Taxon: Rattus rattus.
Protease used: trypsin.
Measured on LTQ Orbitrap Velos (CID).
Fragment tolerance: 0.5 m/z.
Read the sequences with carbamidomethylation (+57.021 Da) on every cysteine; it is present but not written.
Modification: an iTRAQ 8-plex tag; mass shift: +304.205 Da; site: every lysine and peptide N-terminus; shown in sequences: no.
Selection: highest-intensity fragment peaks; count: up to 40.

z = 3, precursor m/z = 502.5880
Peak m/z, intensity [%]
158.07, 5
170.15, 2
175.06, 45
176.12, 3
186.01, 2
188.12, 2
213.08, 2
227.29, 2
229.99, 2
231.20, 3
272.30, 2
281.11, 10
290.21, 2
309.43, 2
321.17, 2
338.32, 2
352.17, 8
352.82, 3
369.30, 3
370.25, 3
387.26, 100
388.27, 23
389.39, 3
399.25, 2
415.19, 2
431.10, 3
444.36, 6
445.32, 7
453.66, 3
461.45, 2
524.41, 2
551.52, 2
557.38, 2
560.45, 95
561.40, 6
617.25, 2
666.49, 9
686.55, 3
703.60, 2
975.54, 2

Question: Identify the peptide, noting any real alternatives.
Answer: RLEGEDDPDR, probability 99%

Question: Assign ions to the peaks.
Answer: 158.07 y1-NH3, 175.06 y1, 231.20 b1^2, 352.17 b3^2, 369.30 y3-H2O, 370.25 y3-NH3, 387.26 y3, 388.27 y3 M+1, 445.32 b5^2, 560.45 b7^2, 617.25 y5, 666.49 b9^2, 686.55 b3-NH3

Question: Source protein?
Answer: Chromogranin-A (Chga, P10354, Rattus norvegicus), residues 376 to 385.

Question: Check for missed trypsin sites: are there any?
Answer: 1; cleavage was missed after R1.